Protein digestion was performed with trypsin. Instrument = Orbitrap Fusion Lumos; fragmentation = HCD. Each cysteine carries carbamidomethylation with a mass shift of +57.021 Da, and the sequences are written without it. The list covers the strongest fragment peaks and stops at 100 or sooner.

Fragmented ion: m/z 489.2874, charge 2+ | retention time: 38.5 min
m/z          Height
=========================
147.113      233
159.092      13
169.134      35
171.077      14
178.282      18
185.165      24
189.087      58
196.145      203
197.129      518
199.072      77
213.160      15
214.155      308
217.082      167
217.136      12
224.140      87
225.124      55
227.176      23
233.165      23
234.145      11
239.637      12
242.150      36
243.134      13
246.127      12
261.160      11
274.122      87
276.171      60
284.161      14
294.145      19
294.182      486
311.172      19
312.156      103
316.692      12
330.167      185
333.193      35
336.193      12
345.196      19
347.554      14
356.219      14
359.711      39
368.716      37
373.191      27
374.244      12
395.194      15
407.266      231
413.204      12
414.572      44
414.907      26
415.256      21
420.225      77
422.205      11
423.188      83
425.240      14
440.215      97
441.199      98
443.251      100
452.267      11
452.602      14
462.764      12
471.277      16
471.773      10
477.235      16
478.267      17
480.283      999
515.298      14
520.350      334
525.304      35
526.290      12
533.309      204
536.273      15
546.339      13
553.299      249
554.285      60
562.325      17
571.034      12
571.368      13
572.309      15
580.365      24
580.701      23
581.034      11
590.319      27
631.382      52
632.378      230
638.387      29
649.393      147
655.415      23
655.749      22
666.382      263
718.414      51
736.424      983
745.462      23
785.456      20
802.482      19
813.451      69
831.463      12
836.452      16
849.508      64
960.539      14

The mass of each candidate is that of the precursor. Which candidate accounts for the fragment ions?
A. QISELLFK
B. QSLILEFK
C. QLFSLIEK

Answer: A

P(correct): 99%
Annotated peaks:
  147.113 y(1)
  189.087 int(SE-CO)
  199.072 int(SE-H2O)
  214.155 a(2)
  217.082 int(SE)
  224.140 b(2)-H2O
  225.124 b(2)-NH3
  227.176 int(LL)
  233.165 int(LF-CO)
  242.150 b(2)
  243.134 int(EL)
  261.160 int(LF)
  276.171 y(2)-H2O
  294.182 y(2)
  311.172 b(3)-H2O
  312.156 b(3)-NH3
  330.167 int(ISE)
  356.219 int(ELL)
  359.711 y(6)-H2O++
  368.716 y(6)++
  374.244 int(LLF)
  407.266 y(3)
  440.215 b(4)-H2O
  441.199 b(4)-NH3
  443.251 int(ISEL)
  480.283 p-H2O++
  520.350 y(4)
  553.299 b(5)-H2O
  554.285 b(5)-NH3
  631.382 y(5)-H2O
  649.393 y(5)
  666.382 b(6)-H2O
  718.414 y(6)-H2O
  736.424 y(6)
  813.451 b(7)-H2O
  831.463 b(7)
  849.508 y(7)